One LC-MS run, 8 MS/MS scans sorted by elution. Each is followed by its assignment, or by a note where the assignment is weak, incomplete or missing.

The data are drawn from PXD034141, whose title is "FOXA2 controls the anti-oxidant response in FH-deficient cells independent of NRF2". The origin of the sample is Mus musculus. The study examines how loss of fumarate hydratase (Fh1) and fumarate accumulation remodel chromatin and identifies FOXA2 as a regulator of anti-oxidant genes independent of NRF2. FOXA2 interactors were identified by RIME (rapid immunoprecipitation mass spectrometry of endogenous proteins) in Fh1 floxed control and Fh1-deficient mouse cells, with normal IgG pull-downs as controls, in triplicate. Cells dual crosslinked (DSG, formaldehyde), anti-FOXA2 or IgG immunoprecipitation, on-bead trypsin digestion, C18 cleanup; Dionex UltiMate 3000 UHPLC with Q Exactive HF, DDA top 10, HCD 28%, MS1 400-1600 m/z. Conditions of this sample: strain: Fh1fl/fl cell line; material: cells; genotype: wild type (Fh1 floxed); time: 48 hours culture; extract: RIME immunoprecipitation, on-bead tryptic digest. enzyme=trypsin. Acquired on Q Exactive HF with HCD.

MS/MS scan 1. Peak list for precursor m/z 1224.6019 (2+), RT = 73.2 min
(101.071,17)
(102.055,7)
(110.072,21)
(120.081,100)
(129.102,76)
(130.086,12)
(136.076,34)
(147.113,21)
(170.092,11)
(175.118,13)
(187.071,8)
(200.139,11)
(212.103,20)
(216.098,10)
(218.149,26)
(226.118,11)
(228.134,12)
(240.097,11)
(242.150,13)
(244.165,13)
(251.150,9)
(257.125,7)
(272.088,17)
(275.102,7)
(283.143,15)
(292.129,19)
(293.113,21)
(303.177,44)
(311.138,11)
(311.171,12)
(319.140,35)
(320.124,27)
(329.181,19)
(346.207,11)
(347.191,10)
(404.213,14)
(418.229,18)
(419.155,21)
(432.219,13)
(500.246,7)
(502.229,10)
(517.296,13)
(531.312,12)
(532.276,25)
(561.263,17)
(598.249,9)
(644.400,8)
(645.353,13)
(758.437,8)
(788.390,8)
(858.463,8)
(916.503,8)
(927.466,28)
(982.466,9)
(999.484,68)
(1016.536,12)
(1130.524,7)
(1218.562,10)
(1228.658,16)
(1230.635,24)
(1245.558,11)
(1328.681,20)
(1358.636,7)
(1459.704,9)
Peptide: NGFIQ[Deamidated]SLKDDPSQSANVLGEAQK selected as M+1
Estimated probability: 0.90
Competing matches: none in contention
Formula: C104H167N29O39
Matched intensity: 41%
Annotation: 120.081: Imm-F, 129.102: y1-H2O, 999.484: y19-H2O²⁺, 319.140: b3, 532.276: y5, 147.113: y1, 1328.681: y13, 329.181: y3-NH3, 101.071: Imm-Q, 561.263: b5, 432.219: b4, 645.353: y6, 130.086: y1-NH3, 1016.536: y10, 346.207: y3, 858.463: y8, 102.055: Imm-E

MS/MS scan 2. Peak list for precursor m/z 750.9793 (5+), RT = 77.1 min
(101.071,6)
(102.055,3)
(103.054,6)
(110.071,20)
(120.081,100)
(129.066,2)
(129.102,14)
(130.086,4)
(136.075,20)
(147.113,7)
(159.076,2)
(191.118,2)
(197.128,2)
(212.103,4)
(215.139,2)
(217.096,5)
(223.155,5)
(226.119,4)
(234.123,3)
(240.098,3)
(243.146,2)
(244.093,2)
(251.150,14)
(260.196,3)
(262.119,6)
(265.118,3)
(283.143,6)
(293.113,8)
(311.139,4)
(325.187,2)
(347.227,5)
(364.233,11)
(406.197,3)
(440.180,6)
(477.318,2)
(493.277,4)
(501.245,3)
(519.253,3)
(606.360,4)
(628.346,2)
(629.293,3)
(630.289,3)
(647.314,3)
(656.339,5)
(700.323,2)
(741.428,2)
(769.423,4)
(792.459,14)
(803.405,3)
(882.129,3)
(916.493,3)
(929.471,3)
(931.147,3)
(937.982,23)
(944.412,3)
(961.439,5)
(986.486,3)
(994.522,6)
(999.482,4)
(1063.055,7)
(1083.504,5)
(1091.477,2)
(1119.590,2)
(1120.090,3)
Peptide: FNKEQQN[Deamidated]AFYEILHLPNLTEEQRN[Deamidated]GFIQSLK
Estimated probability: 0.45
Competing matches: FNKEQQ[Deamidated]NAFYEILHLPNLTEEQRN[Deamidated]GFIQSLK, probability 0.30
The peaks do not settle the modification site.
Annotation (first sequence): 120.081: Imm-F, 937.982: y16²⁺, 136.075: Imm-Y, 110.071: Imm-H, 129.102: y1-H2O, 251.150: internal LH, 792.459: y7, 364.233: internal ILH, 293.113: internal YE, 147.113: y1, 1063.055: y18²⁺, 262.119: b2, 283.143: internal FY-CO, 994.522: y17²⁺, 440.180: internal FYE, 101.071: Imm-Q, 961.439: b8, 223.155: internal LH-CO, 347.227: y3, 212.103: internal PN, 311.139: internal FY, 493.277: internal EILH, 130.086: y1-NH3, 630.289: b5-NH3, 406.197: internal YEI, 265.118: internal YE-CO, 1120.090: y19²⁺ isotope, 647.314: b5, 260.196: y2, 929.471: y16-NH3²⁺, 501.245: b4-H2O, 234.123: a2, 102.055: Imm-E, 519.253: b4, 944.412: b8-NH3, 477.318: internal ILHL, 325.187: internal LPN, 197.128: internal LT-H2O, 1091.477: b9-NH3, 243.146: internal NK, 1119.590: y19²⁺, 215.139: internal LT, 244.093: internal QN[Deamidated]

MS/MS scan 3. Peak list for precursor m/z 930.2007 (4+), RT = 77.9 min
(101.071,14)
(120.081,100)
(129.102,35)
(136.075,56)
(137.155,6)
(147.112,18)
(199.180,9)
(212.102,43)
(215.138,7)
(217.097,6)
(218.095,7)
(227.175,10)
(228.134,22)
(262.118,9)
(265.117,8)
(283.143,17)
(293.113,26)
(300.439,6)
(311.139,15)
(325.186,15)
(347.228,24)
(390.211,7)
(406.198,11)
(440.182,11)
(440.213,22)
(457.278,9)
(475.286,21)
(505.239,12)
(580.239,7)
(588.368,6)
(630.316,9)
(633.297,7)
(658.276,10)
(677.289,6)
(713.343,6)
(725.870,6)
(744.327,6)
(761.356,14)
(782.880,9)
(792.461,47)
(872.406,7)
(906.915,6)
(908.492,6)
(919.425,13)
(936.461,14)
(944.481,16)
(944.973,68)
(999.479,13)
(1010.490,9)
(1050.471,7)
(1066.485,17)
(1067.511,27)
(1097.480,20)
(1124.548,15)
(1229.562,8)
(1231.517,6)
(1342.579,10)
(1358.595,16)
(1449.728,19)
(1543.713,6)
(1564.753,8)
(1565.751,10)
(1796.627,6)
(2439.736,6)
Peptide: FNKDQQSAFYEILNMPNLN[Deamidated]EEQRN[Deamidated]GFIQSLK
Estimated probability: 0.90
Competing matches: FNKDQQSAFYEILNMPNLNEEQ[Deamidated]RN[Deamidated]GFIQSLK, probability 0.05
The peaks do not settle the modification site.
Formula: C164H249N43O54S
Matched intensity: 82%
Annotation (first sequence): 120.081: Imm-F, 944.973: y16²⁺, 136.075: Imm-Y, 792.461: y7, 212.102: internal PN, 129.102: y1-H2O, 1067.511: y18²⁺, 293.113: internal YE, 347.228: y3, 228.134: internal LN, 440.213: internal PNLN[Deamidated], 475.286: y4, 1449.728: y12, 147.112: y1, 1066.485: b9, 283.143: internal FY-CO, 1358.595: b11, 325.186: internal PNL, 311.139: internal FY, 101.071: Imm-Q, 936.461: y16-NH3²⁺, 761.356: b6, 919.425: b8, 505.239: b4, 440.182: internal FYE, 406.198: internal YEI, 1565.751: y13 isotope, 227.175: internal IL, 1010.490: y17²⁺, 630.316: y16³⁺, 457.278: y4-H2O, 262.118: b2, 199.180: internal IL-CO, 782.880: y13²⁺, 265.117: internal YE-CO, 1229.562: b10, 1564.753: y13, 633.297: b5, 390.211: b3, 906.915: b15-NH3²⁺, 744.327: b6-NH3, 588.368: y5

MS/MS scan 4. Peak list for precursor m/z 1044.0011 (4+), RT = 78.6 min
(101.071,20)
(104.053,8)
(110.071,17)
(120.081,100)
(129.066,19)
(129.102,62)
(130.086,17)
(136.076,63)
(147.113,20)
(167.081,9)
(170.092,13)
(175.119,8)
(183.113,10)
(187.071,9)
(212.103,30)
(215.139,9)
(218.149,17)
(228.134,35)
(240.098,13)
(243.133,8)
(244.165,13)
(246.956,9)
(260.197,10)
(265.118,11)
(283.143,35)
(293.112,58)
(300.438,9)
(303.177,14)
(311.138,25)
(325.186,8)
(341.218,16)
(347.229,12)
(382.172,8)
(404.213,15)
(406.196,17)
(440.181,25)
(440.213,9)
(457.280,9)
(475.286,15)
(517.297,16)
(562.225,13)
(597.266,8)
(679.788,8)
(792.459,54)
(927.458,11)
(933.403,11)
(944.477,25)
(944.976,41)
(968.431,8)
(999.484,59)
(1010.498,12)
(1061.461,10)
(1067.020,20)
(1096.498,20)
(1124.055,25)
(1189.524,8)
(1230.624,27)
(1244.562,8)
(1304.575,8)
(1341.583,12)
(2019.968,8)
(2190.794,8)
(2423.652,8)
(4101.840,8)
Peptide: ADNNFNKEQQNAFYEILNMPN[Deamidated]LNEEQRN[Deamidated]GFIQSLK
Estimated probability: 0.35
Competing matches: ADNNFNKEQQNAFYEILNMPNLN[Deamidated]EEQRN[Deamidated]GFIQSLK, probability 0.25; ADNNFNKEQQNAFYEILNMPNLNEEQ[Deamidated]RN[Deamidated]GFIQSLK, probability 0.15; ADNNFNKEQQNAFYEILNMPNLNEEQRN[Deamidated]GFIQSLK selected as M+1, probability 0.05
Annotation (first sequence): 120.081: Imm-F, 136.076: Imm-Y, 129.102: y1-H2O, 792.459: y7, 944.976: y16²⁺, 440.181: internal FYE, 1124.055: y19²⁺, 101.071: Imm-Q, 147.113: y1, 130.086: y1-NH3, 406.196: internal YEI, 341.218: internal ILN, 475.286: y4, 562.225: b5, 347.229: y3, 1010.498: y17²⁺, 933.403: b8, 1061.461: b9, 260.197: y2, 187.071: b2, 457.280: y4-H2O, 440.213: internal PN[Deamidated]LN, 1189.524: b10, 2019.968: y17, 104.053: Imm-M, 382.172: internal AFY

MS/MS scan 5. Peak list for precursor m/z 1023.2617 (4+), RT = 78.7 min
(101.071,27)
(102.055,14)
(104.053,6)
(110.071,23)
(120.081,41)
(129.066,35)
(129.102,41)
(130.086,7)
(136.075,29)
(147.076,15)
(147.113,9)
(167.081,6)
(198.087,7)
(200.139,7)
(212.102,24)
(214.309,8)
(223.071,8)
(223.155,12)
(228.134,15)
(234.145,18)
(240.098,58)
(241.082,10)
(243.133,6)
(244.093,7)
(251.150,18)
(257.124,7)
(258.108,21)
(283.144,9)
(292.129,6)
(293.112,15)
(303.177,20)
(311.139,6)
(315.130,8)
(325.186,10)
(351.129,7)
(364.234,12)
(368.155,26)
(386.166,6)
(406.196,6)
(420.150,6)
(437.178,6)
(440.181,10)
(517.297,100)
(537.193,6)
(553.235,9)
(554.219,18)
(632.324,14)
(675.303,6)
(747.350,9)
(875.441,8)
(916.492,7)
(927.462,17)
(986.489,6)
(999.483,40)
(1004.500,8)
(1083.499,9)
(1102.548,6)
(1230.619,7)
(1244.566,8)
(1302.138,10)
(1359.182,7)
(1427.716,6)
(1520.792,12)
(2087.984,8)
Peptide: EQQNAFYEILHLPN[Deamidated]LTEEQRN[Deamidated]GFIQSLKDDPSVSK
Estimated probability: 0.40
Competing matches: EQQNAFYEILHLPNLTEEQ[Deamidated]RN[Deamidated]GFIQSLKDDPSVSK, probability 0.15; EQQNAFYEILHLPN[Deamidated]LTEEQRNGFIQSLKDDPSVSK selected as M+1, probability 0.15; EQQNAFYEILHLPNLTEEQRN[Deamidated]GFIQ[Deamidated]SLKDDPSVSK, probability 0.10
Annotation (first sequence): 517.297: y5, 240.098: b2-H2O, 120.081: Imm-F, 129.102: y1-H2O, 136.075: Imm-Y, 101.071: Imm-Q, 368.155: b3-H2O, 110.071: Imm-H, 258.108: b2, 251.150: internal LH, 234.145: y2, 554.219: b5-NH3, 293.112: internal YE, 632.324: y6, 102.055: a1, 1520.792: y14, 223.155: internal LH-CO, 364.234: internal ILH, 440.181: internal FYE, 241.082: b2-NH3, 553.235: b5-H2O, 283.144: internal FY-CO, 747.350: y7, 147.113: y1, 875.441: y8, 130.086: y1-NH3, 257.124: internal QQ, 1359.182: y24²⁺, 1427.716: y25²⁺, 311.139: internal FY, 406.196: internal YEI, 243.133: internal EI, 386.166: b3

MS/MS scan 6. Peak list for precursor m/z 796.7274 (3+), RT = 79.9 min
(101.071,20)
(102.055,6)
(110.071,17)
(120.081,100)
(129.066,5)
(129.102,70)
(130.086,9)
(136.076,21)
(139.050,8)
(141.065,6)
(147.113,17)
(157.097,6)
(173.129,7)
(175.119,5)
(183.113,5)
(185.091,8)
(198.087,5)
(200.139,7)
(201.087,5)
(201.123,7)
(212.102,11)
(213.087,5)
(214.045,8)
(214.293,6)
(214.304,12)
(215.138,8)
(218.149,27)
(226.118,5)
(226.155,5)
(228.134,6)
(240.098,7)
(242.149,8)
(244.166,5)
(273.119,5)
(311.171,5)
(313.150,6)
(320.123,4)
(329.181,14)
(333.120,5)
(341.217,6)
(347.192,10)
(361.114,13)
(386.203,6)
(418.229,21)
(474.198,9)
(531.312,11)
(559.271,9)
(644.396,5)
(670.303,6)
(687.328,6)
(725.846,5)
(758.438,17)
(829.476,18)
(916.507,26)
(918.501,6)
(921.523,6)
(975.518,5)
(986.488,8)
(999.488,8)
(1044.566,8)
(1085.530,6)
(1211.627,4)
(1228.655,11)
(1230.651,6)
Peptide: TTLQQDPSAHVYWESLIAEAK selected as M+1
Estimated probability: 0.70
Competing matches: TTLQQ[Deamidated]DPSAHVYWESLIAEAK, probability 0.10; TTLQ[Deamidated]QDPSAHVYWESLIAEAK, probability 0.05
The extra dalton could be deamidation or an isotope peak.
Annotation (first sequence): 129.102: y1-H2O, 218.149: y2, 418.229: y4, 136.076: Imm-Y, 101.071: Imm-Q, 110.071: Imm-H, 147.113: y1, 329.181: y3-H2O, 531.312: y5, 347.192: y3, 130.086: y1-NH3, 185.091: b2-H2O, 201.123: y2-NH3, 200.139: y2-H2O, 1085.530: b19²⁺, 102.055: Imm-E, 687.328: b6, 670.303: b6-NH3, 644.396: y6

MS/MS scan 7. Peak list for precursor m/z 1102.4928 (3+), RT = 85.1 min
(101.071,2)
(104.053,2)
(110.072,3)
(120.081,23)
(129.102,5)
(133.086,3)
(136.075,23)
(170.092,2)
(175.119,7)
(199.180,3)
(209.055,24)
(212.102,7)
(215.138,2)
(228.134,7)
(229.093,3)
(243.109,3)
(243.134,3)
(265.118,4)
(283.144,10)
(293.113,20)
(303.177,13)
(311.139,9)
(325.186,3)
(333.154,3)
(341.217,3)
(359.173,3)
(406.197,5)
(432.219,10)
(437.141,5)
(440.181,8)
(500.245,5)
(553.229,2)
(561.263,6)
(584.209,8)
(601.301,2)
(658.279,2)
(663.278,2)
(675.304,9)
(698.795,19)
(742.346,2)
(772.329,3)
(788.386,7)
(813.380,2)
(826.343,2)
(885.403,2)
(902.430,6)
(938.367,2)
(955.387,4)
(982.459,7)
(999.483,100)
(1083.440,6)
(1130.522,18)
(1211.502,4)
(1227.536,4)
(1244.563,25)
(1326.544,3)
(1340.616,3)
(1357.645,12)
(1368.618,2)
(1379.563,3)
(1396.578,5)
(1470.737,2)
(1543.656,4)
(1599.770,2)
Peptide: ADNNFNKEQQNAFYEILNMPNLNEEQR and a sodium ion in place of a proton (+21.982 Da), position not fixed by the fragments
Estimated probability: 0.90
Competing matches: none in contention
Annotation: 999.483: y8, 1244.563: y10, 209.055: b2, 120.081: Imm-F, 136.075: Imm-Y, 293.113: internal YE, 698.795: b12²⁺, 1130.522: y9, 303.177: y2, 1357.645: y11, 283.144: internal FY-CO, 432.219: y3, 311.139: internal FY, 675.304: y5, 584.209: b5, 440.181: internal FYE, 228.134: internal LN, 175.119: y1, 212.102: internal PN, 982.459: y8-NH3, 788.386: y6, 1083.440: b9, 902.430: y7, 561.263: y4, 437.141: b4, 406.197: internal YEI, 500.245: y8²⁺, 1396.578: b12, 1227.536: y10-NH3, 265.118: internal YE-CO, 955.387: b8, 1211.502: b10, 1543.656: b13, 243.134: internal EI, 333.154: internal NAF, 1340.616: y11-NH3, 325.186: internal PNL, 1379.563: b12-NH3, 772.329: b13²⁺, 341.217: internal ILN, 229.093: internal NN, 359.173: internal LNM, 243.109: internal QN, 826.343: b7, 663.278: b11²⁺, 1470.737: y12, 885.403: y7-NH3, 658.279: y5-NH3, 101.071: Imm-Q, 104.053: Imm-M, 938.367: b8-NH3, 1599.770: y13, 215.138: internal EI-CO

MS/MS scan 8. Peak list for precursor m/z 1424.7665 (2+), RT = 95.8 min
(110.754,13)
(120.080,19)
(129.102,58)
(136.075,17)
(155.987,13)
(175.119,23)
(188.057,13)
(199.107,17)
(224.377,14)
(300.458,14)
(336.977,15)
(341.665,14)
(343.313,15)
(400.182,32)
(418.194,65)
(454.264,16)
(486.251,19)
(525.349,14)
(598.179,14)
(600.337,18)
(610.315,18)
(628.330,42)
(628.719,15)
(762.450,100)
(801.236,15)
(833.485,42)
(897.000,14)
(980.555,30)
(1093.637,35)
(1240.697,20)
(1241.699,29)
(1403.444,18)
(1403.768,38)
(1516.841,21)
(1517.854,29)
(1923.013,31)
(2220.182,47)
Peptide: SSKDPLPTVN[Deamidated]QYLYFLFAPTLIYR selected as M+1
Estimated probability: 0.65
Competing matches: SSKDPLPTVNQ[Deamidated]YLYFLFAPTLIYR selected as M+1, probability 0.20; SSKDPLPTVNQYLYFLFAPTLIYR selected as M+2, probability 0.05
The extra dalton could be deamidation or an isotope peak.
Annotation (first sequence): 762.450: y6, 418.194: b4, 2220.182: y18, 628.330: b6, 833.485: y7, 1403.768: y11, 1093.637: y9, 400.182: b4-H2O, 1923.013: y15, 980.555: y8, 1517.854: y12 isotope, 1241.699: y10 isotope, 175.119: y1, 1516.841: y12, 1240.697: y10, 120.080: Imm-F, 600.337: a6, 610.315: b6-H2O, 199.107: internal PT, 136.075: Imm-Y, 454.264: internal KDPL